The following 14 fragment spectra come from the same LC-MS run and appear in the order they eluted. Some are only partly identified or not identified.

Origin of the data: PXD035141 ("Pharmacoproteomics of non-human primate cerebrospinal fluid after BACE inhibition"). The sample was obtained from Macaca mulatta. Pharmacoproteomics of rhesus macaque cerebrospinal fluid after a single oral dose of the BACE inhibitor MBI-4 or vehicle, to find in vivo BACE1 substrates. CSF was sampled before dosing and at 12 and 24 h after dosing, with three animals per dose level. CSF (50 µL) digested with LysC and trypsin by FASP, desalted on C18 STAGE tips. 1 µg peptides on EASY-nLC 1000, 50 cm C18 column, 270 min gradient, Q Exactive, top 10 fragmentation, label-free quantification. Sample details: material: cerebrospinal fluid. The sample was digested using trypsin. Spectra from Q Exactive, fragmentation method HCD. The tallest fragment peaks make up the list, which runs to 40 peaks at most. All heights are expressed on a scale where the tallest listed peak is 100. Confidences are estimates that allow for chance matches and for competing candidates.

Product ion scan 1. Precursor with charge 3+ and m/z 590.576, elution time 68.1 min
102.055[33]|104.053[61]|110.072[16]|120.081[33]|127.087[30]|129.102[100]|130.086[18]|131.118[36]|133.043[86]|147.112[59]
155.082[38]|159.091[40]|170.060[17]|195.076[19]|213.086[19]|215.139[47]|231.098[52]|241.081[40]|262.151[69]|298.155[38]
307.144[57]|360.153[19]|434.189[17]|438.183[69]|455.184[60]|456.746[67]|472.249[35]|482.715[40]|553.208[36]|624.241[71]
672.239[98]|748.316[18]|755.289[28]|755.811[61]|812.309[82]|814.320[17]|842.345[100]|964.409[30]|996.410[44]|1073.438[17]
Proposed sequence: EEC[Carbamidomethyl]DRLGPGMADMC[Carbamidomethyl]K as its M+1 isotope, almost certain, 99%
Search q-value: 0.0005; Measured neutral mass: 1768.706 Da (M+1 peak)
Assignments: 147.112 is y1; 307.144 is y2; 438.183 is y3; 553.208 is y4; 624.241 is y5; 755.289 is y6; 812.309 is y7; 455.184 is y8++; 755.811 is y13++; 129.102 is y1-H2O; 130.086 is y1-NH3; 241.081 is b2-H2O; 672.239 is b5-H2O; 842.345 is b7-H2O; 996.410 is b9-H2O; 102.055 is a1; 231.098 is a2; 127.087 is GP-CO internal; 155.082 is GP internal; 104.053 is imm. M; 133.043 is imm. C(cam)

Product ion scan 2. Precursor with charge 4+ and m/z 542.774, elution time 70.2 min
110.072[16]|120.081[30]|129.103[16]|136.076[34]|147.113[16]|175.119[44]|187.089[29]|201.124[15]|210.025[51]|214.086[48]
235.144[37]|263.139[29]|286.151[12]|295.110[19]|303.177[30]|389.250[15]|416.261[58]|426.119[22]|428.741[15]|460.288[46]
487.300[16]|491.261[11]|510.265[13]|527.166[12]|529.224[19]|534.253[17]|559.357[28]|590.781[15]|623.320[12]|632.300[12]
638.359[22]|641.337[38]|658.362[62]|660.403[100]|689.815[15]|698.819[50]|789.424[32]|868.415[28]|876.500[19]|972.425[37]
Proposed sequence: VYIHHMSPTGGTDINGALQR as its M+1 isotope, highly likely, 90%
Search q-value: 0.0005; Protein: Inter-alpha-trypsin inhibitor heavy chain 5 (ITIH5, F7A9P0); Measured neutral mass: 2167.067 Da (M+1 peak)
Assignments: 175.119 is y1; 303.177 is y2; 416.261 is y3; 487.300 is y4; 658.362 is y6; 263.139 is b2; 868.415 is b7; 590.781 is b11++; 698.819 is b13++; 286.151 is y2-NH3; 641.337 is y6-NH3; 632.300 is b12-H2O++; 689.815 is b13-H2O++; 235.144 is a2; 529.224 is PTGGTD internal; 110.072 is imm. H; 136.076 is imm. Y

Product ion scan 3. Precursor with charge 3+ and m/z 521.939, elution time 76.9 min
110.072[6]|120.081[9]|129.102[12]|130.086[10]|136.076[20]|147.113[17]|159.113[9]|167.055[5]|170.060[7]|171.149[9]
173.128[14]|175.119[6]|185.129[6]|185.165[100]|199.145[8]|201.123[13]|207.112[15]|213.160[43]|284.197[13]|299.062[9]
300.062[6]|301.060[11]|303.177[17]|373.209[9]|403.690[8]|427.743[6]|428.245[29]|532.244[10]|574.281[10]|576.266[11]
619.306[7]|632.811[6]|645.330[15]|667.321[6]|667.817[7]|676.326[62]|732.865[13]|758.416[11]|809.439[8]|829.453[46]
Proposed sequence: VLSLAQEQVGGSPEK with a sodium ion in place of a proton (+21.982 Da) (unlocalised), highly likely, 90%
Measured neutral mass: 1562.795 Da
Assignments: 147.113 is y1; 373.209 is y3; 574.281 is y6; 576.266 is y11++; 632.811 is y12++; 676.326 is y13++; 732.865 is y14++; 213.160 is b2; 129.102 is y1-H2O; 130.086 is y1-NH3; 532.244 is y10-NH3++; 667.321 is y13-H2O++; 667.817 is y13-NH3++; 185.165 is a2; 173.128 is LS-CO internal; 185.129 is LA internal; 201.123 is LS internal

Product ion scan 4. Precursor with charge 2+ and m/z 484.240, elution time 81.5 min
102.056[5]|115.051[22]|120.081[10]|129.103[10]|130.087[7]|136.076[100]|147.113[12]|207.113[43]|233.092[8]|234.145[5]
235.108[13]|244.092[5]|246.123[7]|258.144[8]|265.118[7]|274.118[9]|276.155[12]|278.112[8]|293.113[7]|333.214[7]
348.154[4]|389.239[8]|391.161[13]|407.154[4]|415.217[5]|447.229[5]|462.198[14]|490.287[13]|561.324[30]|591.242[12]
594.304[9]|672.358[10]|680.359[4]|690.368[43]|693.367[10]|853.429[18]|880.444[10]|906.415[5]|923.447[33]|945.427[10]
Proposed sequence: [Carbamyl]-AYEATLEK, highly likely, 85%; else none of these, less likely, 15%
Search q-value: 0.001; Measured neutral mass: 966.465 Da
Assignments: 147.113 is y1; 276.155 is y2; 389.239 is y3; 490.287 is y4; 561.324 is y5; 690.368 is y6; 853.429 is y7; 115.051 is b1; 278.112 is b2; 407.154 is b3; 129.103 is y1-H2O; 130.087 is y1-NH3; 258.144 is y2-H2O; 672.358 is y6-H2O; 265.118 is YE-CO internal; 293.113 is YE internal; 415.217 is EATL internal; 102.056 is imm. E; 136.076 is imm. Y

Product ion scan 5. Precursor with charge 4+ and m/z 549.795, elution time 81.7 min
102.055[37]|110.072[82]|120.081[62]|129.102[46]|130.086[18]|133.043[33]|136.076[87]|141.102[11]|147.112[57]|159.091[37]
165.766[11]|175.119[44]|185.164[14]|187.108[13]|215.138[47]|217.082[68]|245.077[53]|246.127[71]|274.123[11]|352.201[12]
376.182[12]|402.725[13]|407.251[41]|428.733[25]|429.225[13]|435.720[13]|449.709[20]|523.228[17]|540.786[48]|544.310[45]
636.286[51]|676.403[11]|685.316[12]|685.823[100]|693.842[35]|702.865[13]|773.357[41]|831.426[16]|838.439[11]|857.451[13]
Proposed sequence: RLHPAGATIHFSC[Carbamidomethyl]APGYVLK as its M+1 isotope, highly likely, 85%; else none of these, less likely, 15%
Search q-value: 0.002; Measured neutral mass: 2195.151 Da (M+1 peak)
Assignments: 147.112 is y1; 676.403 is y6; 407.251 is b3; 352.201 is b7++; 402.725 is b8++; 129.102 is y1-H2O; 130.086 is y1-NH3; 110.072 is imm. H; 120.081 is imm. F; 133.043 is imm. C(cam); 136.076 is imm. Y

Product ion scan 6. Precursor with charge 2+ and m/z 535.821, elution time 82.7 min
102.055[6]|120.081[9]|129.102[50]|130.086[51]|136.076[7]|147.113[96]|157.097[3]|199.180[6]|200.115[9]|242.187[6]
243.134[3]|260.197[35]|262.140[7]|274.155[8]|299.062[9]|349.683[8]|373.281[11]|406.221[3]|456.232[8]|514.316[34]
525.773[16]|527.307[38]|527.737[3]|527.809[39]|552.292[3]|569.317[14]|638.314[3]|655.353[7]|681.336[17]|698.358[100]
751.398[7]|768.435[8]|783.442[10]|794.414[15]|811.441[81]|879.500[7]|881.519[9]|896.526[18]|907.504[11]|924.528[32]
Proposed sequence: [Carbamyl]-RQGALELIK, more likely than not, 75%; else none of these, less likely, 25%
Measured neutral mass: 1069.627 Da
Assignments: 147.113 is y1; 260.197 is y2; 373.281 is y3; 200.115 is b1; 456.232 is b4; 569.317 is b5; 698.358 is b6; 349.683 is b6++; 811.441 is b7; 406.221 is b7++; 924.528 is b8; 129.102 is y1-H2O; 130.086 is y1-NH3; 242.187 is y2-H2O; 552.292 is b5-NH3; 681.336 is b6-NH3; 794.414 is b7-NH3; 907.504 is b8-NH3; 783.442 is a7; 896.526 is a8; 527.307 is p-NH3++; 243.134 is LE internal; 102.055 is imm. E; 527.809 is p-NH3++ isotope

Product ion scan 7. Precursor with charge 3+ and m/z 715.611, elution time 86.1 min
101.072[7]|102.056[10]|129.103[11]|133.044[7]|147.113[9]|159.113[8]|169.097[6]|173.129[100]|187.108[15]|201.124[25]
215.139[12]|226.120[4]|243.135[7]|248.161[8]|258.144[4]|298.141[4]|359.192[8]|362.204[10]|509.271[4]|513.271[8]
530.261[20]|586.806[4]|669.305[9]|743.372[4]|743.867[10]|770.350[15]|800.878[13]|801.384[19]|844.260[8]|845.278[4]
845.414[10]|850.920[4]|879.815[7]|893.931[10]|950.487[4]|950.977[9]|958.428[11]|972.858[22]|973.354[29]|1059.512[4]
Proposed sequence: SLGEC[Carbamidomethyl]C[Carbamidomethyl]DVEDSTTC[Carbamidomethyl]FNTK with a sodium ion in place of a proton (+21.982 Da) (unlocalised), highly likely, 90%
Protein: Vitamin D-binding protein (GC, F6WR51); Measured neutral mass: 2143.811 Da
Assignments: 147.113 is y1; 248.161 is y2; 362.204 is y3; 509.271 is y4; 669.305 is y5; 770.350 is y6; 958.428 is y8; 879.815 is y14++; 972.858 is y16++; 201.124 is b2; 258.144 is b3; 844.260 is b7; 129.103 is y1-H2O; 173.129 is a2; 102.056 is imm. E; 133.044 is imm. C(cam); 973.354 is y16++ isotope

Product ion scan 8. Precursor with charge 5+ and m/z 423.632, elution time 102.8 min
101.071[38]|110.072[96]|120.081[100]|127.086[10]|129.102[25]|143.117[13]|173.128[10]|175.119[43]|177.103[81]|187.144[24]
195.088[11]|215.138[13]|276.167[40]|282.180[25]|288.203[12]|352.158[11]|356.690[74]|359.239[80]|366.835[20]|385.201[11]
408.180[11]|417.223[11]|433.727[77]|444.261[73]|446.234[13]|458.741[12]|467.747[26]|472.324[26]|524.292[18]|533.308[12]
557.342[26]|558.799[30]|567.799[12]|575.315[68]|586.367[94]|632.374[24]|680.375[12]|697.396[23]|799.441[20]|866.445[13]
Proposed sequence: GFQHLLHTISLPGHGLETR as its M+1 isotope, almost certain, 99%
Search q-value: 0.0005; Measured neutral mass: 2113.124 Da (M+1 peak)
Assignments: 175.119 is y1; 276.167 is y2; 575.315 is y5; 356.690 is y6++; 385.201 is y7++; 866.445 is y8; 433.727 is y8++; 417.223 is b7++; 467.747 is b8++; 524.292 is b9++; 567.799 is b10++; 458.741 is b8-H2O++; 558.799 is b10-H2O++; 177.103 is a2; 187.144 is TI-CO internal; 195.088 is GH internal; 215.138 is TI internal; 101.071 is imm. Q; 110.072 is imm. H; 120.081 is imm. F

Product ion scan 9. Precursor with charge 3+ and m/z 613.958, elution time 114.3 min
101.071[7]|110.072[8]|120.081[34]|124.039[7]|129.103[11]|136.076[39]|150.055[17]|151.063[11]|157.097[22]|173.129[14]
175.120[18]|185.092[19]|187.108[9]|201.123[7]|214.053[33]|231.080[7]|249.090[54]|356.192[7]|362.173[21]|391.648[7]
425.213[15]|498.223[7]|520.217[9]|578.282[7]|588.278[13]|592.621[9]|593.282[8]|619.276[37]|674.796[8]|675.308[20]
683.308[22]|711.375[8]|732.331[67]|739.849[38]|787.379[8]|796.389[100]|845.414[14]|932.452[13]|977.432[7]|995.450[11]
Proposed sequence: TM[Oxidation]LLQPGESLGSYSYR plus a sodium ion in place of a proton (+21.982 Da), site not determined, highly likely, 90%
Measured neutral mass: 1838.852 Da
Assignments: 175.120 is y1; 425.213 is y3; 588.278 is y4; 675.308 is y5; 732.331 is y6; 845.414 is y7; 932.452 is y8; 619.276 is y11++; 683.308 is y12++; 739.849 is y13++; 796.389 is y14++; 249.090 is b2; 362.173 is b3; 995.450 is b9; 674.796 is y12-NH3++; 787.379 is y14-H2O++; 185.092 is b2-CH4SO; 231.080 is b2-H2O; 977.432 is b9-H2O; 592.621 is p-CH4SO+++; 173.129 is SL-CO internal; 201.123 is SL internal; 101.071 is imm. Q; 136.076 is imm. Y

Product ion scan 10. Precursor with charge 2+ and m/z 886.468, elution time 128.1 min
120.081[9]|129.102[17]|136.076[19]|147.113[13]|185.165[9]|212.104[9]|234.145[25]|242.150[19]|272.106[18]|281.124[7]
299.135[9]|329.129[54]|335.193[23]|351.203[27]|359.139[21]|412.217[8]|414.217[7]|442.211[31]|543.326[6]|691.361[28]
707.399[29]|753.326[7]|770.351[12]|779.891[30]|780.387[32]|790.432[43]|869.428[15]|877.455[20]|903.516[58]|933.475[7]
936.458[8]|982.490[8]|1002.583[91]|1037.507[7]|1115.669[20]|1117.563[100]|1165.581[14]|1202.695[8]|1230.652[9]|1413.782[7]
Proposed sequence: C[Pyro-carbamidomethyl]KSPNSIVIVENLTSK, more likely than not, 75%; else none of these, less likely, 25%
Measured neutral mass: 1770.921 Da
Assignments: 147.113 is y1; 234.145 is y2; 335.193 is y3; 691.361 is y6; 790.432 is y7; 903.516 is y8; 1002.583 is y9; 1115.669 is y10; 1202.695 is y11; 707.399 is y13++; 272.106 is b2; 359.139 is b3; 770.351 is b7; 129.102 is y1-H2O; 753.326 is b7-NH3; 877.455 is p-H2O++; 212.104 is PN internal; 281.124 is SPN-H2O internal; 299.135 is SPN internal; 412.217 is PNSI internal

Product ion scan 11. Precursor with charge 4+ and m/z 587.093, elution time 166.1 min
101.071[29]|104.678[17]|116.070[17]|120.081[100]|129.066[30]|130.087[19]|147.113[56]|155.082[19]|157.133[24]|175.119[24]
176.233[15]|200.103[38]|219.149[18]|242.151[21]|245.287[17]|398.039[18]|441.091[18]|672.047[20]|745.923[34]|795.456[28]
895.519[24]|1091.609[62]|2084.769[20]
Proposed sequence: AGALQLSLVGDKVPHDLDILLR as its M+2 isotope, highly likely, 90%
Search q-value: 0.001; Measured neutral mass: 2344.343 Da (M+2 peak)
Assignments: 175.119 is y1; 1091.609 is y9; 745.923 is y13++; 795.456 is y14++; 895.519 is y16++; 129.066 is b2; 200.103 is b3; 101.071 is a2; 242.151 is LQ internal

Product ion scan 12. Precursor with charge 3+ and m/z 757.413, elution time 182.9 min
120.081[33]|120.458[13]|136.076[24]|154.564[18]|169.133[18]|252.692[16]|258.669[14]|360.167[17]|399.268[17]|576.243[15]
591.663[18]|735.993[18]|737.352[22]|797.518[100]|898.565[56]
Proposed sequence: VPTGC[Carbamidomethyl]PEQTLSSLTPVIILSR as its M+2 isotope, about even, 55%; else none of these, about even, 45%
Measured neutral mass: 2269.217 Da (M+2 peak)
Assignments: 797.518 is y7; 399.268 is y7++; 898.565 is y8; 169.133 is a2

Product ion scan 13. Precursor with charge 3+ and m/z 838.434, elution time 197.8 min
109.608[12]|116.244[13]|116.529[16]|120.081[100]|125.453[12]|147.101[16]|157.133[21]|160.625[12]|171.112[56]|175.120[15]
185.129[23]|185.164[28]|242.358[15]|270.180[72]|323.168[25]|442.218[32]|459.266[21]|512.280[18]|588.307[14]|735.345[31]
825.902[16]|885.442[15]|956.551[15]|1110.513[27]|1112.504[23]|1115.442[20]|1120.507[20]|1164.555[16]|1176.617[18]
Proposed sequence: AITPPQPASQANIIFDIM[Oxidation]EGNLR as its M+1 isotope, highly likely, 90%
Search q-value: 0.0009; Protein: Fibulin-1 (FBLN1, F6PLV7); Measured neutral mass: 2512.280 Da (M+1 peak)
Assignments: 175.120 is y1; 459.266 is y4; 588.307 is y5; 735.345 is y6; 1110.513 is y9; 185.129 is b2; 1176.617 is b12; 157.133 is a2; 323.168 is PPQ internal; 120.081 is imm. F

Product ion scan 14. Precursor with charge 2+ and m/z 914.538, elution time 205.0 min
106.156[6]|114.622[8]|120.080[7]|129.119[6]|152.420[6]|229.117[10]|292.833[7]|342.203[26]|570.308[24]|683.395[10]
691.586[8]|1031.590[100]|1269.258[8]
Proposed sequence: EVILDLIPYEGIVVVR as its M+1 isotope, highly likely, 90%
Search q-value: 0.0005; Measured neutral mass: 1827.061 Da (M+1 peak)
Assignments: 1031.590 is y9; 229.117 is b2; 342.203 is b3; 570.308 is b5; 683.395 is b6